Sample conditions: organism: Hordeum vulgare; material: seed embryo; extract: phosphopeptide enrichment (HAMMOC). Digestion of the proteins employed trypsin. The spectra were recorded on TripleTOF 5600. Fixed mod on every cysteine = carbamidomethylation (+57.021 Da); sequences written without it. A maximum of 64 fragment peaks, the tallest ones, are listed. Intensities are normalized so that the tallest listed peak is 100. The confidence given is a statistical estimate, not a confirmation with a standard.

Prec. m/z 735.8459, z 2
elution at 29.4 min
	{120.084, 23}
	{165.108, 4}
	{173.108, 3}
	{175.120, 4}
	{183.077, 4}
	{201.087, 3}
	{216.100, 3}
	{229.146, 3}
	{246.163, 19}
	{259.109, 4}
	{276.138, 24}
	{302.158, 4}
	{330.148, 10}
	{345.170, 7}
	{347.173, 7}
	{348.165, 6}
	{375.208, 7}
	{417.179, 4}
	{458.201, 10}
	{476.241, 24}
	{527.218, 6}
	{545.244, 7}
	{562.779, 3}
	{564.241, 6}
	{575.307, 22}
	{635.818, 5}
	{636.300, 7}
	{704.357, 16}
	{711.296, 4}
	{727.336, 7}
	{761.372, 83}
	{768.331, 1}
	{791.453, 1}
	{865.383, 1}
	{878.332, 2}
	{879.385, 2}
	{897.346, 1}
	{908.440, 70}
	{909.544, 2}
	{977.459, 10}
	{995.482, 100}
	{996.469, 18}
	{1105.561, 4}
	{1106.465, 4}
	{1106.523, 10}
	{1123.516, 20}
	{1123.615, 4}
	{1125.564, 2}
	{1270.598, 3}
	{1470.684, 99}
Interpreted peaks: y1 +R at 175.120, y4 +TEA at 476.241, y5 +V at 575.307, y6 +E at 704.357, y7 +G at 761.372, y8 +F at 908.440, y9 +S at 995.482, y10 +Q at 1123.516, y11 +F at 1270.598, y11(2+) at 635.818, b2 +EA at 201.087, y9-H2O at 977.459, y10-NH3 at 1106.523, b2-H2O at 183.077, b3-H2O at 330.148, b4-H2O at 458.201, b5-H2O at 545.244, precursor-NH3(2+) at 727.336, precursor at 1470.684
Best candidate: EAFQSFGEVTEAR
Estimated probability: 99%
Alternatives: nothing close
Elemental formula: C64H95N17O23
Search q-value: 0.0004
Neutral mass: 1469.677 Da